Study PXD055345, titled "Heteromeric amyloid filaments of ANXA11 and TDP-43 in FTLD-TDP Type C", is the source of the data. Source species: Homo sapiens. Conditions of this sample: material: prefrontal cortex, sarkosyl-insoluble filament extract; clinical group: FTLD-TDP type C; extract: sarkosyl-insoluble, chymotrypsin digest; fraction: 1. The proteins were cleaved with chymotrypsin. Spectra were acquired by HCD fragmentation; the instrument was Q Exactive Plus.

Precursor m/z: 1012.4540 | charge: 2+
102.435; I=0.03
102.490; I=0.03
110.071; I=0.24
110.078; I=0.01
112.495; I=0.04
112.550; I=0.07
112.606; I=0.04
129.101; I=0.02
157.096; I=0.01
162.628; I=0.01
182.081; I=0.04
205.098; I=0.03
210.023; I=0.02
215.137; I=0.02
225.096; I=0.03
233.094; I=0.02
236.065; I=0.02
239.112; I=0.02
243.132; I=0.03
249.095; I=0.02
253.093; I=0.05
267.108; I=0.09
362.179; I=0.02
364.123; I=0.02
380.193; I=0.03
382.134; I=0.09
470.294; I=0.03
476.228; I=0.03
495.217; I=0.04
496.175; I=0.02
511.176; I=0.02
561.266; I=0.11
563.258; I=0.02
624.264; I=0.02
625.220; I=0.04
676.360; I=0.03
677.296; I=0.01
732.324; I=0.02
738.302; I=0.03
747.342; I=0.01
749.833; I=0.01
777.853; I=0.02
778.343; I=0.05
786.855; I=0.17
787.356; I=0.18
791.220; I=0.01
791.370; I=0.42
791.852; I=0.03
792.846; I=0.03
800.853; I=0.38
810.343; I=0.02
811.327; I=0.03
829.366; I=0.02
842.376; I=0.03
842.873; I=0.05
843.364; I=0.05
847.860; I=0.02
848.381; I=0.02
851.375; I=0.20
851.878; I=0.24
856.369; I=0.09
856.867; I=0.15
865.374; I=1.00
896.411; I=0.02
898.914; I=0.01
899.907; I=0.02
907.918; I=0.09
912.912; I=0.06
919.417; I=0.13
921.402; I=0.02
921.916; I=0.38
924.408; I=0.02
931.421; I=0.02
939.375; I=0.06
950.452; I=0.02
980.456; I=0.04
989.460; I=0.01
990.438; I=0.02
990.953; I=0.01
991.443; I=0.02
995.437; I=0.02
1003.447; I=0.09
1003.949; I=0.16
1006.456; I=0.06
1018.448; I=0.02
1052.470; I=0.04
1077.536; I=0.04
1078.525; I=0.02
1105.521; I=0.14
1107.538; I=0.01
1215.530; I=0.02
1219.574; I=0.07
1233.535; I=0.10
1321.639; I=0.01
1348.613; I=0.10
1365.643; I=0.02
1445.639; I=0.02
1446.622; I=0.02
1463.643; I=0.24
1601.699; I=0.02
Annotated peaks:
* 182.081 = y1 +Y
* 561.266 = y4 +HEI
* 1018.448 = y8
* 1233.535 = y11 +GAS
* 896.411 = y16^2+
* 233.094 = b2 +TM
* 476.228 = b4 +SR
* 563.258 = b5 +S
* 791.370 = b7 +LD
* 848.381 = b8 +G
* 1006.456 = b10 +AS
* 1105.521 = b11 +V
* 1219.574 = b12 +N
* 1348.613 = b13 +E
* 1463.643 = b14 +N(deam)
* 732.324 = b14^2+
* 800.853 = b15^2+ +H
* 865.374 = b16^2+ +E
* 921.916 = b17^2+ +I
* 1215.530 = y11-18
* 495.217 = b10-17^2+
* 1445.639 = b14-18
* 1446.622 = b14-17
* 791.852 = b15-18^2+
* 856.369 = b16-18^2+
* 856.867 = b16-17^2+
* 912.912 = b17-18^2+
* 205.098 = a2
* 1077.536 = a11
* 1003.447 = precursor-18^2+
* 1003.949 = precursor-17^2+
* 215.137 = int EI-28
* 225.096 = int N(deam)H-28
* 239.112 = int HE-28
* 243.132 = int EI
* 253.093 = int N(deam)H
* 267.108 = int HE
* 362.179 = int HEI-18
* 364.123 = int EN(deam)H-18
* 380.193 = int HEI
* 382.134 = int EN(deam)H
* 496.175 = int NEN(deam)H
* 511.176 = int EN(deam)HE
* 110.071 = immonium H
Interpretation: TMSRSLDGASVNEN(deam)HEIY
How sure: almost certain
Runners-up: none found
PTMs: deamidation on N14; Formula: C83H130N24O33S; Bonds covered: 13 of 17; Residues whose order the peaks leave open: T1-M2, S3-R4, L6-D7, A9-S10